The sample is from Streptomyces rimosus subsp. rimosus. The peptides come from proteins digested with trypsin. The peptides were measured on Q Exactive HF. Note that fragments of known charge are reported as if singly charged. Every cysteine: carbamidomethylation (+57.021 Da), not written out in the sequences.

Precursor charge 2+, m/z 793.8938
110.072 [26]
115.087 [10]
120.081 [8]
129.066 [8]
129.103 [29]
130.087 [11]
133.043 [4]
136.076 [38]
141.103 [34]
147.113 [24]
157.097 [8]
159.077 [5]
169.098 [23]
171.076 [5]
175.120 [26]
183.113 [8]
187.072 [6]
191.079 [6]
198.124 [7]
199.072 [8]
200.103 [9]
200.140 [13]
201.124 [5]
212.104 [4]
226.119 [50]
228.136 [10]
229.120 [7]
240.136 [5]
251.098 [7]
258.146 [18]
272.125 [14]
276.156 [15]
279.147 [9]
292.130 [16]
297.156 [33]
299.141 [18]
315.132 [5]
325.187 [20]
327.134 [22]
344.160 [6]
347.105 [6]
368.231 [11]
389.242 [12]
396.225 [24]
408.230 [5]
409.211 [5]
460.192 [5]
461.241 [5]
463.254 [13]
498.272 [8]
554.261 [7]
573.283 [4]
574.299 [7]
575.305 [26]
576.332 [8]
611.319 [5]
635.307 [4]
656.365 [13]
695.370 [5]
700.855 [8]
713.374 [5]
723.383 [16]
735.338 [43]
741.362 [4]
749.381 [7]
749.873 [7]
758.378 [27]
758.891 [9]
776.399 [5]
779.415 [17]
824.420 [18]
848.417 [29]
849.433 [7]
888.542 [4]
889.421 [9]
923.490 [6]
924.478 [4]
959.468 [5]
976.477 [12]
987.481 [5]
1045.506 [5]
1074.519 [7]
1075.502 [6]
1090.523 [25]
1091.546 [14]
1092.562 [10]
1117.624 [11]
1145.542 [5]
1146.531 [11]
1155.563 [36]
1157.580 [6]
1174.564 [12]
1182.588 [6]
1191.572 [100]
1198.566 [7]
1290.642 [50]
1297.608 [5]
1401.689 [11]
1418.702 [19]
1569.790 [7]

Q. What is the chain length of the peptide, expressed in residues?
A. 14 amino acid residues.

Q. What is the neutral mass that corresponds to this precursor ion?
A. Result 1585.773 Da; calc: (m/z − 1.00728) × 2.

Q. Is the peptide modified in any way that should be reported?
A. No modifications to list.

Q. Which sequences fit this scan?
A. APQVTNQLCGEIEK
Assignment confidence: 0.99

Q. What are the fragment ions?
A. y1-18 (129.103) | y1-17 (130.087) | Imm-C(cam) (133.043) | a2 (141.103) | y1 (147.113) | int(GE-28) (159.077) | b2 (169.098) | int(VT-18) (183.113) | int(GE) (187.072) | int(PQ-28) (198.124) | int(QV-28) (200.140) | int(VT) (201.124) | int(PQ) (226.119) | int(QV) (228.136) | y2-18 (258.146) | y2 (276.156) | b3-18 (279.147) | b3 (297.156) | int(PQV) (325.187) | int(TNQ) (344.160) | int(CGE) (347.105) | a4 (368.231) | y3 (389.242) | b4 (396.225) | y5 (575.305) | b6 (611.319) | y12-18^2 (700.855) | y6 (735.338) | y13-18^2 (749.381) | y13-17^2 (749.873) | y13^2 (758.378) | y7 (848.417) | y8 (976.477) | y9 (1090.523) | y10 (1191.572) | b11 (1198.566) | y11 (1290.642) | y12-17 (1401.689) | y12 (1418.702)

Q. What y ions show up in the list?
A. y1, y2, y3, y5, y6, y7, y8, y9, y10, y11, y12 and y13.

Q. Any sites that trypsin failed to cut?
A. No site was missed.

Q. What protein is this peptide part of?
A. Uncharacterized protein (SRIMR7_34705, A0ABY3ZBR2), residues 361 to 374.

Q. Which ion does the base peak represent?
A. Ion: y10. m/z: 1191.572. Corresponds to the last 10 residues (TNQLCGEIEK), charge 1+.